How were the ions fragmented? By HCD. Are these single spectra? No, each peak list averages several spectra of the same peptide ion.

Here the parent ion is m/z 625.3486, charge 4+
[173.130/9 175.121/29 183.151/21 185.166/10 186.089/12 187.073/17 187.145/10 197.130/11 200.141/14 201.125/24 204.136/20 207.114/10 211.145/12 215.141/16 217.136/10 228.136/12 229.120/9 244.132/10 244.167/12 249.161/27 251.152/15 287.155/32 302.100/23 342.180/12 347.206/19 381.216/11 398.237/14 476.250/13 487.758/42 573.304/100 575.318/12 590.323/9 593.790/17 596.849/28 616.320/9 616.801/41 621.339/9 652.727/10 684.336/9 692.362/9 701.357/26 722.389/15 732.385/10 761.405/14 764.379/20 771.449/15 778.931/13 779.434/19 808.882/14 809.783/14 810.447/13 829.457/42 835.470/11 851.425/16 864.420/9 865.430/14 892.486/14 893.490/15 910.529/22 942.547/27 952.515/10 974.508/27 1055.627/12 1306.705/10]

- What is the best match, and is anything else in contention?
  ADDLEHKTALLVHLLKQPEATR
Reliability: almost certain, 99%
Other possibilities: nothing close

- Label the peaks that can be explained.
  175.121: y1
187.073: b2
201.125: internal-DL-CO
229.120: internal-DL
251.152: internal-HL
287.155: y5²⁺
302.100: b3
342.180: y6-H2O²⁺
347.206: y3
398.237: y10³⁺
476.250: y4
573.304: y5
596.849: y10²⁺
684.336: y6-NH3
701.357: y6
722.389: b13²⁺
771.449: y20³⁺
778.931: b14²⁺
779.434: b14²⁺ isotope
809.783: y21³⁺
829.457: y7
835.470: b15²⁺
942.547: y8
1055.627: y9
1306.705: b12

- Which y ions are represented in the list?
  y1, y3, y4, y5, y6, y7, y8, y9, y10, y20 and y21.

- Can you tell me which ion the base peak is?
  m/z 573.304 represents y5, namely the last 5 residues (PEATR), charge 1+.